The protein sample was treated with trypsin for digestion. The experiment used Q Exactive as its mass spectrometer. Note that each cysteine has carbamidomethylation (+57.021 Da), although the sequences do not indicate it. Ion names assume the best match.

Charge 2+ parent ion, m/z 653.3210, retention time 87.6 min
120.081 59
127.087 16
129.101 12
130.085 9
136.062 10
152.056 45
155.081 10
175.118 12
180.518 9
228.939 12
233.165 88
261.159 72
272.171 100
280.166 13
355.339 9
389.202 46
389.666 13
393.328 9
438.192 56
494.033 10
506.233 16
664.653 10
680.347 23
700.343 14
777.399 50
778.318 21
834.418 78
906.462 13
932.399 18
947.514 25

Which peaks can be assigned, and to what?
m/z 272.171: y2
m/z 233.165: a2
m/z 834.418: y9-H3PO4
m/z 261.159: b2
m/z 120.081: Imm-F
m/z 438.192: y8²⁺
m/z 777.399: y8-H3PO4
m/z 389.202: y8-H3PO4²⁺
m/z 947.514: y10-H3PO4
m/z 680.347: y7-H3PO4
m/z 778.318: y7
m/z 932.399: y9
m/z 127.087: GP-CO internal
m/z 389.666: y7²⁺
m/z 175.118: y1
m/z 155.081: GP internal

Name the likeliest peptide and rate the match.
1. FLLGPPQGGS[Phospho]PR | 0.99